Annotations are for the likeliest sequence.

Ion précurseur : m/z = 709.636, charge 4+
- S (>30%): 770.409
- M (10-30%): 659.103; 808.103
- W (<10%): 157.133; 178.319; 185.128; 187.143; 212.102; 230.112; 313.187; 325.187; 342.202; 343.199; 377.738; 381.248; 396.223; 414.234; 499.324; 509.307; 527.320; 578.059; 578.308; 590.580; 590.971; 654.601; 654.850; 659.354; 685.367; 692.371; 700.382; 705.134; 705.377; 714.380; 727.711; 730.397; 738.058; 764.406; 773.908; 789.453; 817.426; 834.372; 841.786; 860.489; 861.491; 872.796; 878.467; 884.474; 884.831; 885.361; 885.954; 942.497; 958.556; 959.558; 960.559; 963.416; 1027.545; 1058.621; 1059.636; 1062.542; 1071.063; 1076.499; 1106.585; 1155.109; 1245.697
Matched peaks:
y6++: 377.738
y11++: 692.371
y12++ +Y: 773.908
y13++ +S: 817.426
y14++ +H: 885.954
y14+++: 590.971
y15++ +L: 942.497
y17++ +GL: 1027.545
y17+++: 685.367
y18++ +S: 1071.063
y18+++: 714.380
y19++ +A: 1106.585
y19+++: 738.058
y20++ +P: 1155.109
y21+++ +L: 808.103
y22+++ +T: 841.786
y23+++ +Q: 884.474
b2 +AL: 185.128
b3 +Q: 313.187
b4 +T: 414.234
b5 +L: 527.320
b15++: 770.409
y18-NH3++: 1062.542
b4-H2O: 396.223
b5-H2O: 509.307
a2: 157.133
a5: 499.324
precursor-H2O++++: 705.134
precursor-NH3++++: 705.377
internal QT-H2O: 212.102
internal QT: 230.112
internal LQT-H2O: 325.187
internal LQT: 343.199
Peptide: ALQTLPASGLLHSYSVWQEPRPTRK
Assignment confidence: 0.99
Other contenders: nothing close
Chemical formula: C128H203N37O36; Bonds covered: 14 of 24; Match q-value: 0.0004; Measured neutral mass: 2834.515 Da; Order not shown by the fragments: A1-L2, G9-L10, V16-E19, P20-K25

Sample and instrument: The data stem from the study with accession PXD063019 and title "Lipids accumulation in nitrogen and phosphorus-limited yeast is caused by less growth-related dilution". Species listed for the study: Yarrowia lipolytica and Rhodotorula toruloides. Sample conditions: strain: IFO0880; material: cells; method: label-free data-dependent acquisition, Orbitrap Fusion Lumos. The protease used was trypsin. MS/MS fragmentation: HCD.